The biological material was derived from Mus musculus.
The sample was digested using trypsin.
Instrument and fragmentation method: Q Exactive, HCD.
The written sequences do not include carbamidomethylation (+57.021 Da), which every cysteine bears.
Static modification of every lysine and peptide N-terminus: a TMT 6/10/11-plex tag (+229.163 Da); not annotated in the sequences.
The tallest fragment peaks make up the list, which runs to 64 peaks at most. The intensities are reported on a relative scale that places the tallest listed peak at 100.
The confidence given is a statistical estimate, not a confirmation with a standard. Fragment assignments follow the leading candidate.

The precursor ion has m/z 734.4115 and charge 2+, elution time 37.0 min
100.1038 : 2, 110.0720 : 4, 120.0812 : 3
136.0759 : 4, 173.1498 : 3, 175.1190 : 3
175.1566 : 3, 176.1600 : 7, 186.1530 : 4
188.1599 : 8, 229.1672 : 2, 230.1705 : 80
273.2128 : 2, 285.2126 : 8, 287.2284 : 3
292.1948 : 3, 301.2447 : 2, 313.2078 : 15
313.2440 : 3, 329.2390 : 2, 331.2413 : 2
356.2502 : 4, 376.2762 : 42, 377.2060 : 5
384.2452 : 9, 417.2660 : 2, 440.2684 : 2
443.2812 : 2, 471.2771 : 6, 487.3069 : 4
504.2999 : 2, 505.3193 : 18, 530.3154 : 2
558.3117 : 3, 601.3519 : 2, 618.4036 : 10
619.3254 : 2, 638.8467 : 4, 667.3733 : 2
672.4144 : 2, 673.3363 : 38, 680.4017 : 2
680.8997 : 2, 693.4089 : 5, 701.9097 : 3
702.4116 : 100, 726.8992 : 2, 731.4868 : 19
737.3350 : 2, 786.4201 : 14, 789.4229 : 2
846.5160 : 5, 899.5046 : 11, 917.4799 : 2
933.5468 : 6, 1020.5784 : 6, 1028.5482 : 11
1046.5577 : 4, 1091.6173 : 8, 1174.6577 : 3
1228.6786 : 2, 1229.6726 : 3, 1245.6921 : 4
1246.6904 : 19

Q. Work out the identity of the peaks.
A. 230.1705 is cleaved tag | 376.2762 is y1 | 377.2060 is b1 | 384.2452 is b2-CH4SO | 471.2771 is b3-CH4SO | 487.3069 is y2-H2O | 505.3193 is y2 | 558.3117 is b4-CH4SO | 618.4036 is y3 | 673.3363 is b5-CH4SO | 702.4116 is p-CH4SO++ | 731.4868 is y4 | 737.3350 is b5 | 786.4201 is b6-CH4SO | 846.5160 is y5 | 899.5046 is b7-CH4SO | 933.5468 is y6 | 1020.5784 is y7 | 1028.5482 is b8-CH4SO | 1091.6173 is y8

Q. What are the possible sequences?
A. M(+15.99)ASSDLLEK
Estimated confidence: 99%

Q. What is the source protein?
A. Receptor-interacting serine/threonine-protein kinase 1 (Ripk1, Q60855), residues 12 to 20.

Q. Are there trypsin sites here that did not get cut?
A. Missed sites: 0.

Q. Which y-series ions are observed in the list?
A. y1, y2, y3, y4, y5, y6, y7 and y8.